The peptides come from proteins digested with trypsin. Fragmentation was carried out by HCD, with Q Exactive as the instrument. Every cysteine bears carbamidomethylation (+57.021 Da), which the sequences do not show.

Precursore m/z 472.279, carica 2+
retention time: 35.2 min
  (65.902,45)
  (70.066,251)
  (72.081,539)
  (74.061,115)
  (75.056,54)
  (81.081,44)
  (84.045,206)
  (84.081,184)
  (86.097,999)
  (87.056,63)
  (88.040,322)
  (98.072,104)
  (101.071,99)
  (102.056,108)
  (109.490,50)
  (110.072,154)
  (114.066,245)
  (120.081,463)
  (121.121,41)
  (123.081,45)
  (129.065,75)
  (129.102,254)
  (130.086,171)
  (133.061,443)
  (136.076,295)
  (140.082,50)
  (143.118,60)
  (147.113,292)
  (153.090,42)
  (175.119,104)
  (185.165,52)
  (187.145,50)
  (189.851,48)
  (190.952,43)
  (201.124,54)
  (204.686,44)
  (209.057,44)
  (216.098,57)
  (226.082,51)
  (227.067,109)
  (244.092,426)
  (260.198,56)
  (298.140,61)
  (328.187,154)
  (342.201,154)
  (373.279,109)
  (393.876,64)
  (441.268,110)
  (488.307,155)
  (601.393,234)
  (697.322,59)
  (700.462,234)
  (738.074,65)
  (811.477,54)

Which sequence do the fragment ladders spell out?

Charge 2+ and m/z 472.279 put the neutral mass of the precursor at 942.543 Da.

y series read C-terminus first; origin at water plus a proton (19.018):
y1 147.113: +128.095 = K
y2 260.198: +113.085 = L/I
y3 373.279: +113.081 = L/I
y4 488.307: +115.028 = D
y5 601.393: +113.086 = L/I
y6 700.462: +99.069 = V
Difference between MH+ and the last y ion: 243.09 = a gap that could be D + Q, or E + N, or G + W

Partial sequence: {243.09}VLDLLK. Leu and Ile weigh the same, so both are written L.

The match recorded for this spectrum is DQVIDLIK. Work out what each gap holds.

Gap 243.09 -> DQ (243.086)
Total: 942.539 Da calculated, 942.543 Da from the precursor.

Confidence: firm
Labelled peaks:
m/z 86.097: imm L/I
m/z 72.081: imm V
m/z 244.092: b2+
m/z 88.040: a1+
m/z 147.113: y1+
m/z 129.102: y1-H2O+
m/z 601.393: y5+
m/z 700.462: y6+
m/z 84.045: imm Q-NH3
m/z 84.081: imm K-NH3
m/z 130.086: y1-NH3+
m/z 488.307: y4+
m/z 342.201: internal-IDL
m/z 328.187: internal-VID
m/z 441.268: internal-VIDL
m/z 373.279: y3+
m/z 227.067: b2-NH3+
m/z 101.071: imm Q
m/z 216.098: a2+
m/z 260.198: y2+
m/z 226.082: b2-H2O+